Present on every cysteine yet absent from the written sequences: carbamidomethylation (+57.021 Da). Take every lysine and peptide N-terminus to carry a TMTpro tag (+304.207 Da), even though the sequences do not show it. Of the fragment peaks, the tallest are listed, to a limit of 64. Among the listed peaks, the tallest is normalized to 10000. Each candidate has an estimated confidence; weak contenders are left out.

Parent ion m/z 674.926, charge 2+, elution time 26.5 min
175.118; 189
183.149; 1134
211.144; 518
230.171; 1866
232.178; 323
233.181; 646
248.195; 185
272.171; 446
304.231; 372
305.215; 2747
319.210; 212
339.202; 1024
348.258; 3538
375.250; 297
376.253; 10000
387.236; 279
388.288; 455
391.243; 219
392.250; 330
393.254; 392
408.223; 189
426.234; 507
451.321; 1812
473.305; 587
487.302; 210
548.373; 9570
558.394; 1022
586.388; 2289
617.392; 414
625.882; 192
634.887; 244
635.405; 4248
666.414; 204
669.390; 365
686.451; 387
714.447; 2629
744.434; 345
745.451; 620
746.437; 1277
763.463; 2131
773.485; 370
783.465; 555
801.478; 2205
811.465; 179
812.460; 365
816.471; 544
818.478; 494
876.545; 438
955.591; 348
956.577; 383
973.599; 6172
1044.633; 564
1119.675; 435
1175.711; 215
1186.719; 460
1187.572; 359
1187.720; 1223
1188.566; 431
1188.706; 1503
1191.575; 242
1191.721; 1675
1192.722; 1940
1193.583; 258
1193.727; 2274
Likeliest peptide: APIQSPK [99%]
Formula: C49[13C]14H107N11[15N]4O16
Intensity explained: 73%
Backbone bonds with an ion: 6 of 6
Observed mass: 1347.837 Da
Order not fixed by the main ion series: none
Peak labels:
175.118; 189 "unknown"
183.149; 1134 "int PI-28"
211.144; 518 "int PI"
230.171; 1866 "unknown"
232.178; 323 "unknown"
233.181; 646 "unknown"
248.195; 185 "unknown"
272.171; 446 "unknown"
304.231; 372 "unknown"
305.215; 2747 "intact tag"
319.210; 212 "unknown"
339.202; 1024 "int PIQ"
348.258; 3538 "a1"
375.250; 297 "unknown"
376.253; 10000 "b1"
387.236; 279 "unknown"
388.288; 455 "unknown"
391.243; 219 "unknown"
392.250; 330 "unknown"
393.254; 392 "unknown"
408.223; 189 "unknown"
426.234; 507 "int PIQS"
451.321; 1812 "y1"
473.305; 587 "b2"
487.302; 210 "y6^2"
548.373; 9570 "y2"
558.394; 1022 "a3"
586.388; 2289 "b3"
617.392; 414 "y3-18"
625.882; 192 "unknown"
634.887; 244 "unknown"
635.405; 4248 "y3"
666.414; 204 "prec-17^2"
669.390; 365 "unknown"
686.451; 387 "a4"
714.447; 2629 "b4"
744.434; 345 "unknown"
745.451; 620 "y4-18"
746.437; 1277 "y4-17"
763.463; 2131 "y4"
773.485; 370 "a5"
783.465; 555 "b5-18"
801.478; 2205 "b5"
811.465; 179 "unknown"
812.460; 365 "unknown"
816.471; 544 "unknown"
818.478; 494 "unknown"
876.545; 438 "y5"
955.591; 348 "y6-18"
956.577; 383 "y6-17"
973.599; 6172 "y6"
1044.633; 564 "unknown"
1119.675; 435 "unknown"
1175.711; 215 "unknown"
1186.719; 460 "unknown"
1187.572; 359 "unknown"
1187.720; 1223 "unknown"
1188.566; 431 "unknown"
1188.706; 1503 "unknown"
1191.575; 242 "unknown"
1191.721; 1675 "unknown"
1192.722; 1940 "unknown"
1193.583; 258 "unknown"
1193.727; 2274 "unknown"

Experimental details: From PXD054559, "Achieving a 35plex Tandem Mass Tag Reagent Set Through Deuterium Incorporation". The sample was prepared from Homo sapiens. Sample conditions: material: cells. Protease for the digest: trypsin. Fragmentation was done with HCD.